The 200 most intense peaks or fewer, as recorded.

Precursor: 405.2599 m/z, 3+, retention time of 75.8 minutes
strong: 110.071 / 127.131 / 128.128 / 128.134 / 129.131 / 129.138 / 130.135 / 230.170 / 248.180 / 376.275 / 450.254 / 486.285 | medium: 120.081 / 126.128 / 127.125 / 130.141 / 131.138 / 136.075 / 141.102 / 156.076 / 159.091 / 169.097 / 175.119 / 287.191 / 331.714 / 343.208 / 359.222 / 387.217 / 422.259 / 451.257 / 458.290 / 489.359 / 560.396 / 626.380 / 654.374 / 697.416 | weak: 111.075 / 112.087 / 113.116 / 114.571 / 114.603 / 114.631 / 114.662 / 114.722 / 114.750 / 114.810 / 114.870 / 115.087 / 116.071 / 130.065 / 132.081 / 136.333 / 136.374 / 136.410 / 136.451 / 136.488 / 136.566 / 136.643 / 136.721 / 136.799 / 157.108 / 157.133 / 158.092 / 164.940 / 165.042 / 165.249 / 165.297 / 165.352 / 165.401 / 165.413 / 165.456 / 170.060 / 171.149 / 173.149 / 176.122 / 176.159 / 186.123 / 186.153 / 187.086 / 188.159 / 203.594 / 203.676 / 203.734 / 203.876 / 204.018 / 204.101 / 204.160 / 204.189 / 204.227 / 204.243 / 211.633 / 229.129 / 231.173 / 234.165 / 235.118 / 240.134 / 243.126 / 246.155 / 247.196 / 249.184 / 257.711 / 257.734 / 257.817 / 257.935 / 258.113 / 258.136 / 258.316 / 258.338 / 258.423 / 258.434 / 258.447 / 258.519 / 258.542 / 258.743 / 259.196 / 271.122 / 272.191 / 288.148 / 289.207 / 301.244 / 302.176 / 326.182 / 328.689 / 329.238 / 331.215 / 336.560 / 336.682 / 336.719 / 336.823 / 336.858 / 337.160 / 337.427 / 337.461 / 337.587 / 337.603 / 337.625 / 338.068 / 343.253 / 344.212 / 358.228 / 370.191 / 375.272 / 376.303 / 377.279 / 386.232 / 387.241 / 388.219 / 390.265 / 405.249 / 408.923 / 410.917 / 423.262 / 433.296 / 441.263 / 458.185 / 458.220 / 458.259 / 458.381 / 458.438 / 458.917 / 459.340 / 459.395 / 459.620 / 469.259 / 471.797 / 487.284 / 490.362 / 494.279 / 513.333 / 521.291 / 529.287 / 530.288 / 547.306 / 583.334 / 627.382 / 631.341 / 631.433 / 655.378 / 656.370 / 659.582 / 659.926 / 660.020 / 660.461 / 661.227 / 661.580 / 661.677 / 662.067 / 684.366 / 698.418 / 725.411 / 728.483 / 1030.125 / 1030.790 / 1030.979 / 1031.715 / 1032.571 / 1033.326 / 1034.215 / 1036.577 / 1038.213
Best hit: RMVVPAALK(+229.16)
Match confidence: very strong, 99%
Alternatives: none found
Formula: C52[13C]4H101N14[15N]O12S
Matched intensity: 48%
Backbone bonds with an ion: 7 of 8
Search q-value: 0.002
Observed mass: 1212.758 Da
Order taken from the database: R1-M2
Fragment ions:
376.275	y1
489.359	y2
560.396	y3
631.433	y4
728.483	y5
288.148	b2
387.217	b3
486.285	b4
583.334	b5
654.374	b6
725.411	b7
272.191	y3-NH3++
271.122	b2-NH3
370.191	b3-NH3
469.259	b4-NH3
359.222	a3
458.290	a4
626.380	a6
697.416	a7
240.134	internal-PAA
112.087	imm(R-NH3)
230.170	intact tag
126.128	tag reporter
127.125	tag reporter
127.131	tag reporter
128.128	tag reporter
128.134	tag reporter
129.131	tag reporter
129.138	tag reporter
130.135	tag reporter
130.141	tag reporter
131.138	tag reporter
231.173	intact tag iso1
377.279	y1 iso1
388.219	b3 iso1
487.284	b4 iso1
490.362	y2 iso1
627.382	a6 iso1
655.378	b6 iso1
698.418	a7 iso1

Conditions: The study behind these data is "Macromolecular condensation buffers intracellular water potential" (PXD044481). Taxon: Mus musculus. Cleaved with trypsin. MS/MS on Q Exactive, fragmentation by HCD.